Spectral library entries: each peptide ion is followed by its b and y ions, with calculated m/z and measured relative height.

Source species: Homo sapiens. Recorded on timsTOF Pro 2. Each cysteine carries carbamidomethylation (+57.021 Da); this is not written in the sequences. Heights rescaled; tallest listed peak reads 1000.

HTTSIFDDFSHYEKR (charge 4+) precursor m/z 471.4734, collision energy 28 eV
(427.194,527) (b4)
(483.743,1000) (y7++)
(595.320,483) (y4)
(598.770,773) (y9++)
(672.304,724) (y10++)
(819.411,591) (y6)

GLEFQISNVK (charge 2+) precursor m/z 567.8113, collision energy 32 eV
(300.155,439) (b3)
(360.224,355) (y3)
(447.224,211) (b4)
(447.256,444) (y4)
(560.340,471) (y5)
(575.282,339) (b5)
(688.366,328) (b6)
(688.399,382) (y6)
(835.467,1000) (y7)
(964.510,799) (y8)

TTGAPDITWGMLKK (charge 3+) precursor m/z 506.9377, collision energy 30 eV
(331.161,358) (b4)
(388.292,372) (y3)
(519.332,307) (y4)
(576.354,1000) (y5)
(594.826,760) (y10++)
(656.325,301) (b7)
(709.379,334) (y13++)
(762.433,287) (y6)
(863.481,355) (y7)
(976.565,378) (y8)
(1091.592,247) (y9)
(1188.645,338) (y10)

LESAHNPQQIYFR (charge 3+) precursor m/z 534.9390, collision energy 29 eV
(322.187,658) (y2)
(326.656,783) (b6++)
(439.212,708) (b8++)
(485.251,833) (y3)
(503.241,788) (b9++)
(533.277,700) (y8++)
(538.262,429) (b5)
(598.335,383) (y4)
(601.807,800) (y9++)
(652.305,692) (b6)
(680.841,1000) (y11++)
(726.393,888) (y5)
(745.363,775) (y12++)
(749.358,533) (b7)
(854.452,367) (y6)
(877.416,204) (b8)
(951.505,475) (y7)
(1065.548,413) (y8)

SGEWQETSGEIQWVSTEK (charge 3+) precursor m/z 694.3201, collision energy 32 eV
(274.103,467) (b3)
(439.224,391) (y7++)
(460.183,479) (b4)
(464.235,571) (y4)
(495.766,590) (y8++)
(563.304,909) (y5)
(588.241,473) (b5)
(682.838,177) (y12++)
(717.284,423) (b6)
(747.360,473) (y13++)
(749.383,596) (y6)
(818.332,290) (b7)
(877.441,1000) (y7)
(904.429,417) (y15++)
(905.364,290) (b8)
(990.525,205) (y8)
(1091.428,246) (b10)
(1176.589,338) (y10)
(1332.570,180) (b12)

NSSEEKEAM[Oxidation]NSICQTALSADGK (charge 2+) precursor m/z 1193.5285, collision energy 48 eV
(477.230,748) (y5)
(590.314,959) (y6)
(890.458,659) (y9)
(1022.410,683) (b9)
(1050.488,1000) (y10)

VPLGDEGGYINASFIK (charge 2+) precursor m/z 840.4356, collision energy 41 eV
(260.197,498) (y2)
(310.213,554) (b3)
(367.234,688) (b4)
(407.265,791) (y3)
(482.261,200) (b5)
(494.297,707) (y4)
(565.334,856) (y5)
(611.304,1000) (b6)
(679.377,995) (y6)
(725.346,260) (b8)
(792.461,484) (y7)
(888.410,707) (b9)
(1001.494,502) (b10)
(1012.546,447) (y9)
(1069.568,809) (y10)
(1115.537,470) (b11)
(1198.610,530) (y11)
(1370.659,419) (y13)
(1483.743,237) (y14)

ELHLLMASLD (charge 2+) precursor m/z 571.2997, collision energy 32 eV
(380.193,402) (b3)
(405.198,198) (y4)
(493.277,610) (b4)
(606.361,1000) (b5)
(737.401,239) (b6)
(808.439,265) (b7)
(895.471,157) (b8)

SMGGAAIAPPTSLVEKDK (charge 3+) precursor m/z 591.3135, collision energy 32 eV
(219.080,186) (b2)
(262.140,298) (y2)
(390.235,177) (y3)
(404.160,152) (b5)
(475.197,203) (b6)
(508.785,31) (y9++)
(519.277,134) (y4)
(557.311,1000) (y10++)
(588.281,135) (b7)
(592.830,478) (y11++)
(618.346,219) (y5)
(649.372,322) (y12++)
(659.318,115) (b8)
(684.890,140) (y13++)
(720.409,255) (y14++)
(731.430,114) (y6)
(748.920,127) (y15++)
(756.371,68) (b9)
(777.430,483) (y16++)
(813.414,84) (b17++)
(818.462,232) (y7)
(919.509,59) (y8)
(954.471,118) (b11)
(1016.562,258) (y9)
(1113.615,150) (y10)
(1184.652,171) (y11)
(1297.736,94) (y12)
(1368.773,62) (y13)

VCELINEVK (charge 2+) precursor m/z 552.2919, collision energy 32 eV
(246.181,394) (y2)
(389.149,704) (b3)
(489.267,257) (y4)
(602.351,726) (y5)
(615.317,615) (b5)
(715.435,1000) (y6)
(844.477,460) (y7)
(957.471,504) (b8)
(1004.508,416) (y8)

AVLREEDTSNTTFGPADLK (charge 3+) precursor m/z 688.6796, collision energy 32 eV
(260.197,361) (y2)
(375.224,527) (y3)
(446.261,311) (y4)
(543.314,589) (y5)
(600.335,365) (y6)
(608.794,1000) (b11++)
(659.318,697) (b12++)
(698.383,407) (b6)
(747.404,361) (y7)
(848.451,378) (y8)
(914.458,46) (b8)
(949.499,452) (y9)
(1115.533,473) (b10)

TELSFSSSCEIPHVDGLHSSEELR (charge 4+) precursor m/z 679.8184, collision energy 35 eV
(344.182,569) (b3)
(431.214,779) (b4)
(514.262,631) (y9++)
(546.288,595) (y4)
(633.320,621) (y5)
(689.839,605) (y12++)
(720.352,533) (y6)
(738.365,749) (y13++)
(794.908,1000) (y14++)
(857.411,502) (y7)
(859.429,256) (y15++)
(939.444,574) (y16++)
(982.960,738) (y17++)
(1026.476,410) (y18++)
(1027.517,826) (y9)
(1069.992,390) (y19++)
(1142.544,651) (y10)
(1143.526,518) (y20++)
(1241.612,267) (y11)

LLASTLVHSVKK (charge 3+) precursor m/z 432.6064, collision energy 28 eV
(227.175,493) (b2)
(275.208,103) (y2)
(299.687,830) (y5++)
(374.276,443) (y3)
(405.763,596) (y7++)
(461.308,1000) (y4)
(486.292,500) (b5)
(499.803,713) (y9++)
(535.322,585) (y10++)
(591.864,429) (y11++)
(598.367,284) (y5)
(599.376,518) (b6)
(697.436,507) (y6)
(698.445,465) (b7)
(810.520,273) (y7)
(911.567,493) (y8)
(998.599,223) (y9)
(1069.636,280) (y10)

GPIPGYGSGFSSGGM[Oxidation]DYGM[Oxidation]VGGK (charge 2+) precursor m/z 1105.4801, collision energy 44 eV
(261.156,1000) (y3)
(360.224,978) (y4)
(585.303,629) (b6)
(727.344,421) (y7)
(1046.428,483) (y10)
(1107.510,899) (b12)